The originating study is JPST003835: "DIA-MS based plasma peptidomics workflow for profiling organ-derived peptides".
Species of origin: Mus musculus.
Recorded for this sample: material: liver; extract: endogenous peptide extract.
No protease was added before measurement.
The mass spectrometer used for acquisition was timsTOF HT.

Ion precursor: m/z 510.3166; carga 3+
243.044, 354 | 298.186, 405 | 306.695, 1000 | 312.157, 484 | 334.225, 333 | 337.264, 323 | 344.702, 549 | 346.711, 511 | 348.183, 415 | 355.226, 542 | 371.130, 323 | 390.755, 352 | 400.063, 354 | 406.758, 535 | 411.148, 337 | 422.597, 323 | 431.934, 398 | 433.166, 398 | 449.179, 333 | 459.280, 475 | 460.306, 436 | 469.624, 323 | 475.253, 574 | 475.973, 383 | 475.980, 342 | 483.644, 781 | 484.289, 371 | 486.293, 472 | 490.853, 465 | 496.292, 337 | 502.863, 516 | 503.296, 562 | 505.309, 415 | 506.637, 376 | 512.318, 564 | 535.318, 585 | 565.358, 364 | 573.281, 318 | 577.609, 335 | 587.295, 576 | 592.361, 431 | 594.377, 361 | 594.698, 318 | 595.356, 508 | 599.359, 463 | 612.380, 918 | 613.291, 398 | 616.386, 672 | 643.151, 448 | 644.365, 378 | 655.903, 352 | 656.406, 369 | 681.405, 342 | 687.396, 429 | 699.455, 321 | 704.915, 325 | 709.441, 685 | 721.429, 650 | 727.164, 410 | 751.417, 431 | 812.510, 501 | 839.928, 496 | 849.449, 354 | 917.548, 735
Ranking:
#1 KLRVDPVNFKLLS (prob. 0.99)
PTMs: none; Formula: C71H121N19O18; Calculated mass: 1527.9137 Da; Precursor error: +9.3 ppm; Intensity explained: 37%; Cleavages seen: 7 of 12; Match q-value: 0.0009
Peaks accounted for:
243.044, 354 ? | 298.186, 405 b5-NH3 2+ | 306.695, 1000 b5 2+ | 312.157, 484 internal VDP | 334.225, 333 ? | 337.264, 323 ? | 344.702, 549 ? | 346.711, 511 b6-NH3 2+ | 348.183, 415 ? | 355.226, 542 b6 2+ | 371.130, 323 ? | 390.755, 352 ? | 400.063, 354 ? | 406.758, 535 ? | 411.148, 337 ? | 422.597, 323 ? | 431.934, 398 ? | 433.166, 398 ? | 449.179, 333 ? | 459.280, 475 y8 2+ | 460.306, 436 y4 | 469.624, 323 ? | 475.253, 574 ? | 475.973, 383 ? | 475.980, 342 ? | 483.644, 781 ? | 484.289, 371 internal LRVD | 486.293, 472 ? | 490.853, 465 ? | 496.292, 337 ? | 502.863, 516 ? | 503.296, 562 internal NFKL | 505.309, 415 ? | 506.637, 376 ? | 512.318, 564 ? | 535.318, 585 b9 2+ | 565.358, 364 ? | 573.281, 318 ? | 577.609, 335 ? | 587.295, 576 ? | 592.361, 431 ? | 594.377, 361 b5-H2O | 594.698, 318 ? | 595.356, 508 b5-NH3 | 599.359, 463 b10 2+ | 612.380, 918 b5 | 613.291, 398 ? | 616.386, 672 ? | 643.151, 448 ? | 644.365, 378 y11 2+ | 655.903, 352 b11 2+ | 656.406, 369 b11 2+ iso1 | 681.405, 342 ? | 687.396, 429 ? | 699.455, 321 ? | 704.915, 325 ? | 709.441, 685 b6 | 721.429, 650 y6 | 727.164, 410 ? | 751.417, 431 ? | 812.510, 501 ? | 839.928, 496 ? | 849.449, 354 ? | 917.548, 735 y8